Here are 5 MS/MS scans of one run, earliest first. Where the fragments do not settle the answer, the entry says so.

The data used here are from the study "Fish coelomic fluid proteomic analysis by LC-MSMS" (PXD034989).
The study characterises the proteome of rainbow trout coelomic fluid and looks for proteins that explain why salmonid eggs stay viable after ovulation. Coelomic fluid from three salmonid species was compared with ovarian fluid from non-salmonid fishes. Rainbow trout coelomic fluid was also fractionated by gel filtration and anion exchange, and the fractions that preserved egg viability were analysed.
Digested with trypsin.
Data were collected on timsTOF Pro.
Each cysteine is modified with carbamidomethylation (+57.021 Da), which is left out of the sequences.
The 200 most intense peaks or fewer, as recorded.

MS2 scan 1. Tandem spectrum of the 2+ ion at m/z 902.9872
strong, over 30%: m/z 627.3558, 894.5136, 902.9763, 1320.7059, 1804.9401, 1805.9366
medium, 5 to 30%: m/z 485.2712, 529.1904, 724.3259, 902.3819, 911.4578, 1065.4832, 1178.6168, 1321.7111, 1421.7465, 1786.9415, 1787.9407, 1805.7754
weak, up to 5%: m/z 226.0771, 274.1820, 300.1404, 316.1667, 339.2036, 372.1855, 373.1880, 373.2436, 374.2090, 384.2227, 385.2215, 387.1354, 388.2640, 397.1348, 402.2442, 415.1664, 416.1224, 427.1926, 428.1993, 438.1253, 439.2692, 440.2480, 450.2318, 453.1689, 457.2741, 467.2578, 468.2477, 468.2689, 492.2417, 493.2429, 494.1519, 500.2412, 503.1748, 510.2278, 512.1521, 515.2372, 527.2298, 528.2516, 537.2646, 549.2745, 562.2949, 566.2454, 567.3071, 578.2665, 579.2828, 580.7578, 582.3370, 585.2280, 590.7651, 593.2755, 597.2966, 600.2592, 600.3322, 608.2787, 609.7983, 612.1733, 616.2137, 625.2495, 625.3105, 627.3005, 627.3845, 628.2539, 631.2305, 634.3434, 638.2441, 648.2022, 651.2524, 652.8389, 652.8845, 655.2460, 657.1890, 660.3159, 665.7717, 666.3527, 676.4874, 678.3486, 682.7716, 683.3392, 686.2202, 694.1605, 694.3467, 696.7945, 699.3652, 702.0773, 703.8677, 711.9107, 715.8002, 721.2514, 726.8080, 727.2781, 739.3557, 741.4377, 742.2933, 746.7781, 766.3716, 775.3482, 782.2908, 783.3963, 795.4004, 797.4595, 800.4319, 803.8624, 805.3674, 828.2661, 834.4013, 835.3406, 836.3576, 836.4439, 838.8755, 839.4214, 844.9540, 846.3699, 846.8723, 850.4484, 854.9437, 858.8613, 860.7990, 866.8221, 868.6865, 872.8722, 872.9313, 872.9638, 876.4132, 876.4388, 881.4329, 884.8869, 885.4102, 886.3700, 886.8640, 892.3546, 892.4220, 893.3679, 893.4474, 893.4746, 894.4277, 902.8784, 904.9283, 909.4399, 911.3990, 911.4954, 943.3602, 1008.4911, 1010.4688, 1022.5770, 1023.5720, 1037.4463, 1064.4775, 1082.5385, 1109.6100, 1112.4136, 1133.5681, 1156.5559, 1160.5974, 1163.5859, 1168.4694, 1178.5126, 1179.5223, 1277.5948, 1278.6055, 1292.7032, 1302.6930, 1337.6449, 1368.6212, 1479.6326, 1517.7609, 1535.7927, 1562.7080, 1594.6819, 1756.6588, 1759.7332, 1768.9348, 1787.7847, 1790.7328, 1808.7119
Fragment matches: [(402.24, "y3 +NLR"), (627.36, "y5 +PQ"), (797.46, "y7 +GI"), (894.51, "y8 +P"), (1022.58, "y9 +Q"), (1109.61, "y10 +S"), (1320.71, "y12 +PN"), (1421.75, "y13 +T"), (1535.79, "y14 +N"), (384.22, "b4"), (485.27, "b5 +T"), (783.40, "b8 +PNS"), (911.46, "b9 +Q"), (1178.62, "b12 +PGI"), (1517.76, "b15 +PQN"), (1302.69, "y12-H2O"), (467.26, "b5-H2O"), (468.25, "b5-NH3"), (678.35, "b7-H2O"), (766.37, "b8-NH3"), (893.45, "b9-H2O"), (894.43, "b9-NH3"), (1160.60, "b12-H2O"), (457.27, "a5"), (339.20, "internal-IPQ"), (427.19, "internal-NTPN"), (1023.57, "y9 isotope"), (1321.71, "y12 isotope")]
Call: VGINTPNSQPGIPQNLR
Estimated confidence: confident
Alternative assignments: none in contention
PTMs: none
Calculated mass: 1803.9591 Da
Likely interfering peptide: KEADALAVDGGEVYIAGK (2+, m/z 903.47): b7 699.37, y8 836.44, y9 893.47, y10 1008.49

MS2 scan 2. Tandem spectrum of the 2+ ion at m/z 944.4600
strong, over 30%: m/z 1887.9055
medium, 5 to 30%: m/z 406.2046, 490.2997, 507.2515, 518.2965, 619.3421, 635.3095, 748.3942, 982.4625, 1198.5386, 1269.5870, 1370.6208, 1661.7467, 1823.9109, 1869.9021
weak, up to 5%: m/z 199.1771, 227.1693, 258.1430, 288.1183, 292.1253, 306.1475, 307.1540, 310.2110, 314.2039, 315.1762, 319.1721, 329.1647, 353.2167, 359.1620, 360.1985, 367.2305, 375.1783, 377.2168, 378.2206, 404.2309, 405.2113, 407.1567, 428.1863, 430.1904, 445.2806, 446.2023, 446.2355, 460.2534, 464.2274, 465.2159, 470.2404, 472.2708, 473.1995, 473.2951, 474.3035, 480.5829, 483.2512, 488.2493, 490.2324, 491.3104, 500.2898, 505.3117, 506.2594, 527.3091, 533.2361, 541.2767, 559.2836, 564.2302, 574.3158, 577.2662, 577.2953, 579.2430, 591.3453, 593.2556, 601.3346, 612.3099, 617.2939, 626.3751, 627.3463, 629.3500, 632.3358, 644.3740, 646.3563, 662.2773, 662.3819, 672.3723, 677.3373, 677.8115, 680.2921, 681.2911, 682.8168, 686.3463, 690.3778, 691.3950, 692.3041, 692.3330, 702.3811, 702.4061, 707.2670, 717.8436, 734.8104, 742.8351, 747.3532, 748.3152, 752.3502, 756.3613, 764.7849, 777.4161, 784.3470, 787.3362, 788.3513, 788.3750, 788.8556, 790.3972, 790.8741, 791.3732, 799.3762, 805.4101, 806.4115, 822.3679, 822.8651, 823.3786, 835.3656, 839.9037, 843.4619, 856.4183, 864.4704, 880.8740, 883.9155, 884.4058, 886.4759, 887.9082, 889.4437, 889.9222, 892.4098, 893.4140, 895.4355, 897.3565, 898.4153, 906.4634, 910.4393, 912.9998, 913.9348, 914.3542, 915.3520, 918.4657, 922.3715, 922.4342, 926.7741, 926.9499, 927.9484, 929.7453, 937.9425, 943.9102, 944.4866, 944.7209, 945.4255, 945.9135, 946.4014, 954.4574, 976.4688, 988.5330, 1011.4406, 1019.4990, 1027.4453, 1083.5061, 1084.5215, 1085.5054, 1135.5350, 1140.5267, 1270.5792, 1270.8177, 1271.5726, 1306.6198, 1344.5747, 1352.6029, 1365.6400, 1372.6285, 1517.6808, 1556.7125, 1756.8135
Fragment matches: [(319.17, "y3 +SGR"), (406.20, "y4 +S"), (507.25, "y5 +T"), (635.31, "y6 +Q"), (748.39, "y7 +I"), (895.44, "y8 +M(+15.99)"), (982.46, "y9 +S"), (1083.51, "y10 +T"), (1198.54, "y11 +D"), (1269.59, "y12 +A"), (1370.62, "y13 +T"), (1517.68, "y14 +F"), (1661.75, "y16 +SG"), (887.91, "y17++ +L"), (314.20, "b3 +LLS"), (518.30, "b5 +GF"), (619.34, "b6 +T"), (690.38, "b7 +A"), (805.41, "b8 +D"), (906.46, "b9 +T"), (1140.53, "b11 +SM(+15.99)"), (490.23, "y5-NH3"), (617.29, "y6-H2O"), (918.47, "y9-CH4SO"), (1306.62, "y13-CH4SO"), (1352.60, "y13-H2O"), (1556.71, "y15-H2O"), (822.37, "y16-H2O++"), (1756.81, "y17-H2O"), (353.22, "b4-H2O"), (500.29, "b5-H2O"), (601.33, "b6-H2O"), (672.37, "b7-H2O"), (199.18, "a2"), (490.30, "a5"), (591.35, "a6"), (662.38, "a7"), (777.42, "a8"), (1887.91, "prec"), (258.14, "internal-LSG"), (288.12, "internal-TAD"), (405.21, "internal-LSGF"), (822.87, "y16-H2O++ isotope")]
Call: LLSGFTADTSM(+15.99)IQTSSGR
Estimated confidence: confident
Alternative assignments: none in contention
PTMs: oxidation on M11
Calculated mass: 1886.9044 Da

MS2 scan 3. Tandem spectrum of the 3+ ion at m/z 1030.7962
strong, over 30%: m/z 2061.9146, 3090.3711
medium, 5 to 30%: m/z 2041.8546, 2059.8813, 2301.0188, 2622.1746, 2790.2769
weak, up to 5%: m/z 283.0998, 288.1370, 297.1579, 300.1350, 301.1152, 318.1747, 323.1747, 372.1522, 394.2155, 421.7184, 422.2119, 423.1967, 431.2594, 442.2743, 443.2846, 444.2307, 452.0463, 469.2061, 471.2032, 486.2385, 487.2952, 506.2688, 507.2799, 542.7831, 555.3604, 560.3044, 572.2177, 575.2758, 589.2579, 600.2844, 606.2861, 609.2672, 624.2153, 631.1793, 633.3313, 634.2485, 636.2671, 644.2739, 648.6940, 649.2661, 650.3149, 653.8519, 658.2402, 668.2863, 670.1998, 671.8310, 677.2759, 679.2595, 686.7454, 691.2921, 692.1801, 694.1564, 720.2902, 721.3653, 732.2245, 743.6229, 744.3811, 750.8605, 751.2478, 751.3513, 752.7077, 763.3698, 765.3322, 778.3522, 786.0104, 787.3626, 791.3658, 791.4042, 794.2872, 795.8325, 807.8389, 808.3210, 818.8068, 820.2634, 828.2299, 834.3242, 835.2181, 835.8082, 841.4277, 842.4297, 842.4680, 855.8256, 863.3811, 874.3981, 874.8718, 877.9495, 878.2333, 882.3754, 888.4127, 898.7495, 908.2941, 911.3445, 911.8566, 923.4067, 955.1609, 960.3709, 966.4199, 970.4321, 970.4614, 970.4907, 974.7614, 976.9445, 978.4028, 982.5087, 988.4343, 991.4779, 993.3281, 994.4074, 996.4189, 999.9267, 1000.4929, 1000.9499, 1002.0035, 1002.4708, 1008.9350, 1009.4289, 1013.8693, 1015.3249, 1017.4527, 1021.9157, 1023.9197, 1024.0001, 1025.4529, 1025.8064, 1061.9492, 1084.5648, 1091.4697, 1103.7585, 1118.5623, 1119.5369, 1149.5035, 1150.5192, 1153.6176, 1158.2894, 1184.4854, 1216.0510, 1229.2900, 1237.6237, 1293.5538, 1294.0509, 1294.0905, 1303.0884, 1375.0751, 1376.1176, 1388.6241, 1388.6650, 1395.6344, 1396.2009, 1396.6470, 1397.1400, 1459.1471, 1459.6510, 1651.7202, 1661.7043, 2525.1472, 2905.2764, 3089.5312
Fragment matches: [(506.27, "y4"), (744.38, "y6 +TH"), (841.43, "y7 +P"), (970.46, "y8 +E"), (671.83, "y12++"), (750.86, "y14++ +AS"), (1150.52, "y21++"), (2525.15, "y23 +PQ"), (2622.17, "y24 +P"), (2790.28, "y26 +PA"), (1395.63, "y26++"), (2905.28, "y27 +D"), (301.12, "b4"), (469.21, "b6 +PA"), (791.37, "b9 +PPQ"), (888.41, "b10 +P"), (1017.45, "b11 +E"), (1661.70, "b17"), (1303.09, "y24-NH3++"), (283.10, "b4-H2O"), (763.37, "a9"), (3090.37, "prec")]
Call: GAGDPAPPQPETPEDMASSGDLEPTHYPAR
Estimated confidence: possible
Alternative assignments: none in contention

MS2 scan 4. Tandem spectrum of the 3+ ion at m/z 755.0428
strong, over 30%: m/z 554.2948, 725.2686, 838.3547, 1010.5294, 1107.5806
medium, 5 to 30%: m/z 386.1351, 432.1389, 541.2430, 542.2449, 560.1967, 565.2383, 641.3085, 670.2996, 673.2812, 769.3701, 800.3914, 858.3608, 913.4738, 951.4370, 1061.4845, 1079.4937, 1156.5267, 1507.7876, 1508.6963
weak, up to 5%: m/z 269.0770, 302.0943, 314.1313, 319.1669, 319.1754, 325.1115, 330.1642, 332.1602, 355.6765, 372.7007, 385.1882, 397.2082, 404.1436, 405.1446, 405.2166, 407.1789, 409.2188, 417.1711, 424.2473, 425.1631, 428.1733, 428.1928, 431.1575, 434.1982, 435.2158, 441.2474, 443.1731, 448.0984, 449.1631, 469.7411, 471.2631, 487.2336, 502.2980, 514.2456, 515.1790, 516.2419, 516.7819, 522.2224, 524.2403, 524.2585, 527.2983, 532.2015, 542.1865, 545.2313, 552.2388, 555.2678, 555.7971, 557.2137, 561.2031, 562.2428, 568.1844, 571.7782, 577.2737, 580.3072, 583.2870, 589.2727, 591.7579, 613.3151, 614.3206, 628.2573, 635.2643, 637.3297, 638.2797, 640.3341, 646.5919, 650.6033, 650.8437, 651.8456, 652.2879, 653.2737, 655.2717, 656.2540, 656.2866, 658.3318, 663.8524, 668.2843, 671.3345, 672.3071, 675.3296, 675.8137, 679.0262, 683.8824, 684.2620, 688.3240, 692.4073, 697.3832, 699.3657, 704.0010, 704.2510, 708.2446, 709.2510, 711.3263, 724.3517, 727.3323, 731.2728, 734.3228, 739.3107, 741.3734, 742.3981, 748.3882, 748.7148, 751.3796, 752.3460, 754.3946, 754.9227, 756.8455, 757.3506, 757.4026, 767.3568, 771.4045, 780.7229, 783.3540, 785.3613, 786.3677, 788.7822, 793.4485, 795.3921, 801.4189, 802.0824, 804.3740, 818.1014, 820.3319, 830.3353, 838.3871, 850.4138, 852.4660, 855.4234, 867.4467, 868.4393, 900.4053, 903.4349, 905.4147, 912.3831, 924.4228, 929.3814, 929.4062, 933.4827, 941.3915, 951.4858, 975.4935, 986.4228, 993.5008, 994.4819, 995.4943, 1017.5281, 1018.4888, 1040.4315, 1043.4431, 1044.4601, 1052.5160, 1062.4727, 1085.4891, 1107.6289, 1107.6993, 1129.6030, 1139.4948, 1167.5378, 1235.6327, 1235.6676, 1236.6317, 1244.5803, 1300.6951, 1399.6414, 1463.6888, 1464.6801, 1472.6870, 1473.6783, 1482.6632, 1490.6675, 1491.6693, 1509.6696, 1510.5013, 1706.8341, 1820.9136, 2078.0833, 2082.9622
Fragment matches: [(409.22, "y3 +YAR"), (524.24, "y4 +D"), (637.33, "y5 +L"), (319.17, "y5++"), (800.39, "y6 +Y"), (913.47, "y7 +I"), (1010.53, "y8 +P"), (1107.58, "y9 +P"), (554.29, "y9++"), (1235.63, "y11 +GA"), (1018.49, "y18++"), (670.30, "b6"), (769.37, "b7 +V"), (868.44, "b8 +V"), (1085.49, "b10 +CG"), (1156.53, "b11 +A"), (993.50, "y8-NH3"), (652.29, "b6-H2O"), (653.27, "b6-NH3"), (752.35, "b7-NH3"), (1139.49, "b11-NH3"), (741.37, "a7"), (314.13, "internal-PDT"), (330.16, "internal-TEV"), (428.17, "internal-NPDT"), (443.17, "internal-PDTE"), (542.24, "internal-PDTEV"), (641.31, "internal-PDTEVV"), (699.37, "internal-PPIYLD"), (1236.63, "y11 isotope")]
Call: LNPDTEVVCGAPPIYLDYAR
Estimated confidence: confident
Alternative assignments: none in contention
PTMs: only the fixed ones
Calculated mass: 2262.0991 Da
Protein match: Triosephosphate isomerase (LOC109104501, A0A8C1UR38)

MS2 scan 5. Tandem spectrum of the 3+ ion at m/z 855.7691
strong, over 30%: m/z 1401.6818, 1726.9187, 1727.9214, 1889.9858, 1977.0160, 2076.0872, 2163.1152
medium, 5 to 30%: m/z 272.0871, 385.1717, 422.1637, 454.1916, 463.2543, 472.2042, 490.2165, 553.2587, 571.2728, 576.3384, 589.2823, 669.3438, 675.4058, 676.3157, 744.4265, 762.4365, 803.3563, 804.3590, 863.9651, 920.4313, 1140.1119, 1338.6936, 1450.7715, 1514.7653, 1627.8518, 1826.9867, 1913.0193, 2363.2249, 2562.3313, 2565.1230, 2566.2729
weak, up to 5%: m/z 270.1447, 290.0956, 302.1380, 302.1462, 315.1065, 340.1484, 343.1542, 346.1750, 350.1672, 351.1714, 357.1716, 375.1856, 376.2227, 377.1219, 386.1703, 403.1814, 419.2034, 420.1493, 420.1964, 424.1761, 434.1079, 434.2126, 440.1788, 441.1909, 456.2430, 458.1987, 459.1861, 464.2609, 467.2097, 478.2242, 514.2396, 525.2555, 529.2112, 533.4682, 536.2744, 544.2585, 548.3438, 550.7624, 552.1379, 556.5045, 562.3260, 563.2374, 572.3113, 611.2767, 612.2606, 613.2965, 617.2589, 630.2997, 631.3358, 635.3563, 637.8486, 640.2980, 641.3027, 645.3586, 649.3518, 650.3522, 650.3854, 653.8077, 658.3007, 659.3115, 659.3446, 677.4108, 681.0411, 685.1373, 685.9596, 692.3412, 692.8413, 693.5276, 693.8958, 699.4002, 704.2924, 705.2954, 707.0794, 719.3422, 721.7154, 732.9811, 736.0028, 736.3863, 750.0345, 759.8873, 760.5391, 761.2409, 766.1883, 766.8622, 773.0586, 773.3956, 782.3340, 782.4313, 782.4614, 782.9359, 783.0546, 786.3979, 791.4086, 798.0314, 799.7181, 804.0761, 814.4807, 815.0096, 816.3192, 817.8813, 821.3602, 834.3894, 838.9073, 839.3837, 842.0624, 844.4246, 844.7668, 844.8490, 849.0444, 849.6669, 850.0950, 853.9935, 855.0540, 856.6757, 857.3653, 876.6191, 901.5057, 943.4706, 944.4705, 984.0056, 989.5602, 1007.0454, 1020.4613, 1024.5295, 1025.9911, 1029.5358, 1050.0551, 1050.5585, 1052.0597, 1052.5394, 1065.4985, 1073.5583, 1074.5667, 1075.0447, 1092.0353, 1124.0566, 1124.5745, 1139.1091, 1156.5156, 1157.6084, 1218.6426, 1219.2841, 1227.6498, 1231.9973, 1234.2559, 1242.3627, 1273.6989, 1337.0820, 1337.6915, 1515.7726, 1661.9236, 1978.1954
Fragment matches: [(943.47, "y8"), (1401.68, "y12"), (1514.77, "y13 +I"), (1627.85, "y14 +I"), (1726.92, "y15 +V"), (863.97, "y15++"), (1889.99, "y16 +Y"), (1977.02, "y17 +S"), (2076.09, "y18 +V"), (2163.12, "y19 +S"), (2363.22, "y21 +SI"), (290.10, "b3 +DSS"), (403.18, "b4 +I"), (490.22, "b5 +S"), (589.28, "b6 +V"), (676.32, "b7 +S"), (839.38, "b8 +Y"), (1337.69, "y12-CH4SO"), (692.34, "y12-H2O++"), (1450.77, "y13-CH4SO"), (1913.02, "y17-CH4SO"), (1029.54, "y18-H2O++"), (1073.56, "y19-NH3++"), (272.09, "b3-H2O"), (385.17, "b4-H2O"), (472.20, "b5-H2O"), (571.27, "b6-H2O"), (658.30, "b7-H2O"), (821.36, "b8-H2O"), (920.43, "b9-H2O"), (375.19, "a4"), (850.10, "prec-NH3+++"), (376.22, "internal-YVI"), (463.25, "internal-SYVI"), (464.26, "internal-SYVI isotope"), (692.84, "y12-H2O++ isotope"), (944.47, "y8 isotope"), (1515.77, "y13 isotope"), (1727.92, "y15 isotope")]
Call: DSSISVSYVIIPM(+15.99)TLGNHM(+15.99)IEVK
Estimated confidence: probable
Alternative assignments: none in contention
PTMs: oxidation on M13 and oxidation on M19
Calculated mass: 2564.2866 Da